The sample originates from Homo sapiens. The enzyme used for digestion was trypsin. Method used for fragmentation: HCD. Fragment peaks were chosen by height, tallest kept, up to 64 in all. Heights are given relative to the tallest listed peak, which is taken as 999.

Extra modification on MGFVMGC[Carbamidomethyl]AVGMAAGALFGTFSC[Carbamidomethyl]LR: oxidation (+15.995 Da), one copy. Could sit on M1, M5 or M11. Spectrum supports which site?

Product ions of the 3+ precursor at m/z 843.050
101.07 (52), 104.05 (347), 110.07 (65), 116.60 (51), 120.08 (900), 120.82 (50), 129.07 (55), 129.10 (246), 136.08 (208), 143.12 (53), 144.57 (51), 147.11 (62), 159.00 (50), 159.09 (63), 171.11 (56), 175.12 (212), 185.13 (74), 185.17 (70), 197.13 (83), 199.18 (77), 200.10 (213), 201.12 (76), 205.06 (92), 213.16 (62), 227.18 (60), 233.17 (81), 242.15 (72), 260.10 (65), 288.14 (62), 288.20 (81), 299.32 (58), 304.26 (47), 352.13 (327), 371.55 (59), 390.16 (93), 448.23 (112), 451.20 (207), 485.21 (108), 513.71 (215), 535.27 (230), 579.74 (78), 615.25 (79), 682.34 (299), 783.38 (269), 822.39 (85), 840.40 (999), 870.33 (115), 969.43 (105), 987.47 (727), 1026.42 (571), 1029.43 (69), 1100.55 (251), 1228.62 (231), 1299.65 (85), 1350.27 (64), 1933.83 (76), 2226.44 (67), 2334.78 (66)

Looking at b2 at 205.06, b3 at 352.13 and b4 at 451.20, the match is with M1, not with M5. Supporting ion data: b3 at 352.13, b4 at 451.20 and b10 at 1026.42. Fit: M1, not M11. It sits on M1: M[Oxidation]GFVMGC[Carbamidomethyl]AVGMAAGALFGTFSC[Carbamidomethyl]LR.

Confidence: 0.99
Marked peaks: 101.07 is internal-AG-CO, 104.05 is imm(M), 120.08 is imm(F), 129.07 is internal-AG, 143.12 is internal-AV-CO, 171.11 is internal-AV, 175.12 is y1, 185.13 is internal-AL, 200.10 is internal-AAG, 205.06 is b2, 242.15 is internal-GAL, 288.14 is b3-CH4SO, 288.20 is y2, 352.13 is b3, 448.23 is y3, 451.20 is b4, 535.27 is y4, 682.34 is y5, 783.38 is y6, 822.39 is y7-H2O, 840.40 is y7, 870.33 is b8, 987.47 is y8, 1026.42 is b10, 1100.55 is y9, 1228.62 is y11, 1299.65 is y12